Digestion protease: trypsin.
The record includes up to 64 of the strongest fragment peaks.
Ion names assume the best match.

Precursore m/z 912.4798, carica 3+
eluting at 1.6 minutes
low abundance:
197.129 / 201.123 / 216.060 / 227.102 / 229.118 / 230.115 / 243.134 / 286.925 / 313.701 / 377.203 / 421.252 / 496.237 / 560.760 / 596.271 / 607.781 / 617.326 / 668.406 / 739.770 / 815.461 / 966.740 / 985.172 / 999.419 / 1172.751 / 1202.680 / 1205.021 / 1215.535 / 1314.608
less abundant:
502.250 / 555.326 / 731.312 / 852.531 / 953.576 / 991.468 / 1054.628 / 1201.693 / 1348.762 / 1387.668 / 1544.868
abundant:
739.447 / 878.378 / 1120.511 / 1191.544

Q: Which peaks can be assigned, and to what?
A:
555.326,y5
668.406,y6 +L
739.447,y7 +A
852.531,y8 +I
953.576,y9 +T
1054.628,y10 +T
1201.693,y11 +F
1348.762,y12 +F
1544.868,y14 +PV
731.312,b6
878.378,b7 +F
991.468,b8 +I
496.237,b8^2+
1120.511,b9 +E
560.760,b9^2+
1191.544,b10 +A
596.271,b10^2+
1387.668,b12 +PV
197.129,internal-PV
201.123,internal-DL-CO
229.118,internal-DL
243.134,internal-IE

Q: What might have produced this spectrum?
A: REGC(+57.02)DLFIEAPVFFTTIALGHTIK - secure

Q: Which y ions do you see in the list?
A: y5, y6, y7, y8, y9, y10, y11, y12 and y14.

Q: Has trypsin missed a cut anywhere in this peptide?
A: Count: 1. Location: after R1.